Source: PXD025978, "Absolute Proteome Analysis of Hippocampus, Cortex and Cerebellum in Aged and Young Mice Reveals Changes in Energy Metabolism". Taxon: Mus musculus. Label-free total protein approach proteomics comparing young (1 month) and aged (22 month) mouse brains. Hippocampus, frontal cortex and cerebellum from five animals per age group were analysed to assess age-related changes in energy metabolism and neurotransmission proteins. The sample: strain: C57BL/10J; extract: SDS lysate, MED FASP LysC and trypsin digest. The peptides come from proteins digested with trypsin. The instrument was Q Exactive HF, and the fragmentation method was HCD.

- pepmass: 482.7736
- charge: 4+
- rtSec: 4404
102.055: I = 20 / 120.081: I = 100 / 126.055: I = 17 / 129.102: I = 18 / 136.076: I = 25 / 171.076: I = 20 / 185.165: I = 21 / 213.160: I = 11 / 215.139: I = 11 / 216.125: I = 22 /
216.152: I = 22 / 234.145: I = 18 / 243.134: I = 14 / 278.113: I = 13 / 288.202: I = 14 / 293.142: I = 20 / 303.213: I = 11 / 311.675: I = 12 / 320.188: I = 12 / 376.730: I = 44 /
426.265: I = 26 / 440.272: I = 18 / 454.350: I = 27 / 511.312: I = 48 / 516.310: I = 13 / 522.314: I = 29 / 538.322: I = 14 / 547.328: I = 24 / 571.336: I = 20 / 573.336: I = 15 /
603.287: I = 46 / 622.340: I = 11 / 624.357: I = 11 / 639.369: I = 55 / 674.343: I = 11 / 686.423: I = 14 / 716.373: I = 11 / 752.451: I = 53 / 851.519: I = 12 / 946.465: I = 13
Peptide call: ESFTRLTELVLQAHRK
Probability correct: 0.99
Theoretical neutral mass: 1927.0639 Da | Explained intensity: 71% | Bond coverage: 9 of 15 | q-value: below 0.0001 | Source protein: Ras-related protein Rab-15 (Rab15, Q8K386) | Location: 160-175 | Stretches of unproven order: E1-S2, T4-T7, E8-L9, R15-K16
Fragment assignments:
a1 102.06
imm F 120.08
y1-H2O 129.10
int LV-CO 185.17
int LV 213.16
int LT 215.14
int EL 243.13
y2 303.21
y5-NH3²⁺ 311.68
y5²⁺ 320.19
y6²⁺ 376.73
y7²⁺ 426.27
y3 440.27
y4 511.31
y13³⁺ 522.31
y9-H2O²⁺ 538.32
y9²⁺ 547.33
y14³⁺ 571.34
b5-H2O 603.29
y5-NH3 622.34
y5 639.37
b6-H2O 716.37
y6 752.45
y7 851.52
b8-H2O 946.47